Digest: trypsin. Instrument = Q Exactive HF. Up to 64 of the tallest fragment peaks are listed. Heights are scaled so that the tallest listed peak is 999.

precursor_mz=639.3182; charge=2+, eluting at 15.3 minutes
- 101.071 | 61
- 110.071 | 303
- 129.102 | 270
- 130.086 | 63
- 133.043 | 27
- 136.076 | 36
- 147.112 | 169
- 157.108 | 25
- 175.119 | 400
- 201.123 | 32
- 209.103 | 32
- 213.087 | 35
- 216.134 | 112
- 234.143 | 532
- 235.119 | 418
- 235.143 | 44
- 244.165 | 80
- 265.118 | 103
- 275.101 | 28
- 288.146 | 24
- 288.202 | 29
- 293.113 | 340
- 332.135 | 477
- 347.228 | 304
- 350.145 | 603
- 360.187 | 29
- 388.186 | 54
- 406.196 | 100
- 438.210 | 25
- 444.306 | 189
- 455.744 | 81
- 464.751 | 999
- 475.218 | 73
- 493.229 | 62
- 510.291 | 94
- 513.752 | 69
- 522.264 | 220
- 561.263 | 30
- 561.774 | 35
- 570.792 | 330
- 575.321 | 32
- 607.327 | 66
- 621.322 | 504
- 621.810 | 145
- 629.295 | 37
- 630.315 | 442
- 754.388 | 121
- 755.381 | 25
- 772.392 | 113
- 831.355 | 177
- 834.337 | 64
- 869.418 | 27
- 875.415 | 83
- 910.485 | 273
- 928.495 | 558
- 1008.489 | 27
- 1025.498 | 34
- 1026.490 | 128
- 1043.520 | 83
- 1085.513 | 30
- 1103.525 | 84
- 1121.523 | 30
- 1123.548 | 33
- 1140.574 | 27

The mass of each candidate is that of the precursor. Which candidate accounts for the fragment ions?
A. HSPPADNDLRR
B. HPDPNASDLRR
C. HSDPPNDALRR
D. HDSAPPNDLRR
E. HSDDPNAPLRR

The answer is B.

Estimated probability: 95%
Marked peaks:
- 464.751: y8^2+
- 350.145: b3
- 928.495: y8
- 332.135: b3-H2O
- 630.315: parent-H2O^2+
- 235.119: b2
- 175.119: y1
- 570.792: y10^2+
- 110.071: Imm-H
- 910.485: y8-H2O
- 522.264: y9^2+
- 444.306: y3
- 1026.490: y9-NH3
- 1103.525: b10
- 1043.520: y9
- 455.744: y8-H2O^2+
- 513.752: y9-NH3^2+
- 834.337: b8
- 213.087: internal PD
- 1123.548: y10-NH3
- 1085.513: b10-H2O
- 1140.574: y10
- 157.108: y1-H2O